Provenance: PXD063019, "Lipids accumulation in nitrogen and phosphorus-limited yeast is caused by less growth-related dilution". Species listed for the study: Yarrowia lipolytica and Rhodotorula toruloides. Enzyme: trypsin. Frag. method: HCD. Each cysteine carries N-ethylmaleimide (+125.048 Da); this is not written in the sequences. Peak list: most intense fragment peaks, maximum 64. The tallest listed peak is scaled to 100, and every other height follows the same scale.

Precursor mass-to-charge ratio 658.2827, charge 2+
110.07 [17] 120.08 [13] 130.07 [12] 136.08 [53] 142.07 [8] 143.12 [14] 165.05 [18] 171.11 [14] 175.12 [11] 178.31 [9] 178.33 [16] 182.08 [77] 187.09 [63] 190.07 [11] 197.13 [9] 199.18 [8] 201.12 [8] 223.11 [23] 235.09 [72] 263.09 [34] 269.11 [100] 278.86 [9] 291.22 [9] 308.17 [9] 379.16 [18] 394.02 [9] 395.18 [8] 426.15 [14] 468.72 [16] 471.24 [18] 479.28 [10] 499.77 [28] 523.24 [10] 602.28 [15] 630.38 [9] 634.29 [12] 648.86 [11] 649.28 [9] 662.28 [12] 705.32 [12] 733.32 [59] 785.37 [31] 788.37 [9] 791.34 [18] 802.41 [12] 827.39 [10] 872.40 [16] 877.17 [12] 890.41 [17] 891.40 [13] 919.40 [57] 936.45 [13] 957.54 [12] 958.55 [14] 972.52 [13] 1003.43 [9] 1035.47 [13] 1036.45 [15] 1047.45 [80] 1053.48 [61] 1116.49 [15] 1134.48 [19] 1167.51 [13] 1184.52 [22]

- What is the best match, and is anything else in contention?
  MMYVHAWQSY
Assignment confidence: confident

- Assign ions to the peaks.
  182.08 → y(1) +Y
269.11 → y(2) +S
791.34 → y(6)
890.41 → y(7) +V
1053.48 → y(8) +Y
1184.52 → y(9) +M
263.09 → b(2) +MM
426.15 → b(3) +Y
662.28 → b(5) +VH
733.32 → b(6) +A
919.40 → b(7) +W
1047.45 → b(8) +Q
1134.48 → b(9) +S
379.16 → y(3)-H2O
872.40 → y(7)-H2O
1035.47 → y(8)-H2O
1036.45 → y(8)-NH3
235.09 → a(2)
634.29 → a(5)
705.32 → a(6)
891.40 → a(7)
649.28 → precursor-H2O++
308.17 → internal-VHA
395.18 → internal-HAW
471.24 → internal-YVHA
523.24 → internal-HAWQ
110.07 → immonium H
136.08 → immonium Y

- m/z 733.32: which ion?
  Identity of m/z 733.32: b(6) - the first 6 residues (MMYVHA), charge 1+.

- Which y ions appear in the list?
  y1, y2, y6, y7, y8 and y9.

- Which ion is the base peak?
  The m/z 269.11 peak is y(2), meaning the last 2 residues (SY), charge 1+.

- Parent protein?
  BY PROTMAP: gi|472587037|gb|EMS24536.1| pseudouridine synthase [Rhodosporidium toruloides NP11] (FGENESH: predicted gene_2.358, A0A0K3C8Y5, Rhodotorula toruloides), residues 546 to 555 (not unique: other genes encoding it, 3).